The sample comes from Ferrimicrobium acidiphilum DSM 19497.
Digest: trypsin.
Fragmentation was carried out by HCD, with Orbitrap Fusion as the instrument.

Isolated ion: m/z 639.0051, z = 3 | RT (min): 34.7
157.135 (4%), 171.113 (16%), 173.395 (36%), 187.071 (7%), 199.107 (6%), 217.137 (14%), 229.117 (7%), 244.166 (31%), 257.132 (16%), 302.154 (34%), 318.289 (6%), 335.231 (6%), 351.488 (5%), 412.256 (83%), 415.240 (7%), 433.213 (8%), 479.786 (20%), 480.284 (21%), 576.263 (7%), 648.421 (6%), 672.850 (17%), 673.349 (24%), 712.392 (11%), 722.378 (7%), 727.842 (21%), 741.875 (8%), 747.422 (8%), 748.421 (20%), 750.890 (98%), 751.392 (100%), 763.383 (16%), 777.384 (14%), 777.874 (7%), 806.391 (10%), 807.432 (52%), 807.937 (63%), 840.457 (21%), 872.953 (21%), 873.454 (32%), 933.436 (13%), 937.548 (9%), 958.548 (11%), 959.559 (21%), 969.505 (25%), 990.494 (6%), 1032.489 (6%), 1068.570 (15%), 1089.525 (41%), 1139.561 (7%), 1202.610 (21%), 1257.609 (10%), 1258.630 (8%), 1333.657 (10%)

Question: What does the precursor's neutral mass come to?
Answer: 1913.993 Da, which is the difference m/z − 1.00728 multiplied by 3.

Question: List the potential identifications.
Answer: GLMLGVEFVEGAGKDPAPK - secure

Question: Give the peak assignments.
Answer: b(2) = 171.113, int EG = 187.071, int VE = 229.117, y(2) = 244.166, b(3) = 302.154, y(4) = 412.256, b(4) = 415.240, y(13)++ = 672.850, y(13)++ isotope = 673.349, y(14)++ = 722.378, y(15)++ = 750.890, y(15)++ isotope = 751.392, y(16)++ = 807.432, y(16)++ isotope = 807.937, y(9) = 840.457, y(17)++ = 872.953, y(17)++ isotope = 873.454, y(10) = 969.505, y(11) = 1068.570